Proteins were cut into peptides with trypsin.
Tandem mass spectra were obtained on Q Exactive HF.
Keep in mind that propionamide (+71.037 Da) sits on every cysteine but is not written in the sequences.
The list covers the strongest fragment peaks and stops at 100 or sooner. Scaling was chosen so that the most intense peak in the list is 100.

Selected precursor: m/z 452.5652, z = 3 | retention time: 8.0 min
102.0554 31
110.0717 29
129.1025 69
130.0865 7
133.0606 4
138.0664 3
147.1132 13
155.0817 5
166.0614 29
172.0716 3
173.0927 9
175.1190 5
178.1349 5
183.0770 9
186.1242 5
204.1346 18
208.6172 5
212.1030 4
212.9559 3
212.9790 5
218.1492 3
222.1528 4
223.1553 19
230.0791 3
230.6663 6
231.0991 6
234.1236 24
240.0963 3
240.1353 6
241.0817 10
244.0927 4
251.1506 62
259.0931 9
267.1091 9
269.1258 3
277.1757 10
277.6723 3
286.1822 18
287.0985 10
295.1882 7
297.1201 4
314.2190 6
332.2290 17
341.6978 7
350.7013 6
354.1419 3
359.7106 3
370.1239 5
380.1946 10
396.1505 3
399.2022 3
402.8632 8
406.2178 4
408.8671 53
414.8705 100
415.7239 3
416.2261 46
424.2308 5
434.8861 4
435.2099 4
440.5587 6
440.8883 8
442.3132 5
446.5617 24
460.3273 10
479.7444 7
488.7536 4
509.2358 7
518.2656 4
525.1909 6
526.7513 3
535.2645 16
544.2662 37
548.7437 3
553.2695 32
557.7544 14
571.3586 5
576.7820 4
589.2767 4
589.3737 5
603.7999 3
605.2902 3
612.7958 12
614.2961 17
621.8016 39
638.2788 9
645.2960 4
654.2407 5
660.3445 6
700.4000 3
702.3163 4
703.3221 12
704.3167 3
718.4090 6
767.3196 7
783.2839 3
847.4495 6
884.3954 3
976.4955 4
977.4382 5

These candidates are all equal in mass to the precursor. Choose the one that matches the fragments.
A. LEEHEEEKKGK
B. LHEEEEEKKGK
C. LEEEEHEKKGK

B. In terms of matched b and y ions, the counts are 17 for A, 22 for B and 11 for C.

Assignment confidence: very high, 99%
Annotation:
y1+	147.1132
y2+	204.1346
y3+	332.2290
y4+	460.3273
y4++	230.6663
y5+	589.3737
y5++	295.1882
y6+	718.4090
y6++	359.7106
y7+	847.4495
y7++	424.2308
y8+	976.4955
y8++	488.7536
y9++	553.2695
y10++	621.8016
y10+++	414.8705
b2+	251.1506
b3+	380.1946
b4+	509.2358
b5+	638.2788
b6+	767.3196
b9++	576.7820
b10++	605.2902
y1-H2O+	129.1025
y1-NH3+	130.0865
y2-H2O+	186.1242
y3-H2O+	314.2190
y4-H2O+	442.3132
y4-NH3++	222.1528
y5-H2O+	571.3586
y5-H2O++	286.1822
y6-H2O+	700.4000
y6-H2O++	350.7013
y8-H2O++	479.7444
y9-H2O++	544.2662
y10-H2O++	612.7958
a2+	223.1553
parent-H2O+++	446.5617
int HEE	396.1505
int HEEE	525.1909
immonium E	102.0554
immonium H	110.0717